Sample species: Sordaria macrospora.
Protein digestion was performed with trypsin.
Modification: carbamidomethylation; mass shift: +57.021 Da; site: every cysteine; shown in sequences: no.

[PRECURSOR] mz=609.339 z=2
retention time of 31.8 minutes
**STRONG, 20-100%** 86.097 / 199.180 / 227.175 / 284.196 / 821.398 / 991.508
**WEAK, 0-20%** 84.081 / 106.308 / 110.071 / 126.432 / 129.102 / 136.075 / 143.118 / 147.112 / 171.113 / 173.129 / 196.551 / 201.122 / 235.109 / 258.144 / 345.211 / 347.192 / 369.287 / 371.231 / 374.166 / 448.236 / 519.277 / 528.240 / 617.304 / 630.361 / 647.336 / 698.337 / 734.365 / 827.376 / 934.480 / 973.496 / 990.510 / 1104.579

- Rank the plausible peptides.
  ILGISSQATAEK (prob. 99%)

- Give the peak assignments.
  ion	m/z
imm(K-NH3)	84.081
imm(L/I)	86.097
y1-H2O+	129.102
internal-LG-CO	143.118
y1+	147.112
internal-LG	171.113
internal-IS-CO	173.129
a2+	199.180
internal-IS	201.122
b2+	227.175
y2-H2O+	258.144
b3+	284.196
y3+	347.192
internal-LGIS	371.231
internal-SSQA	374.166
y4+	448.236
y5+	519.277
y6+	647.336
y7+	734.365
y8+	821.398
y9+	934.480
y10-H2O+	973.496
y10+	991.508
y11+	1104.579

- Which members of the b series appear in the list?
  b2 and b3.

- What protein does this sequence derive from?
  Uncharacterized protein (SMACR_00719, A0A8S9A454), residues 235 to 246.

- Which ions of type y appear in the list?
  y1, y3, y4, y5, y6, y7, y8, y9, y10 and y11.

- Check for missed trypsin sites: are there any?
  No missed cleavages.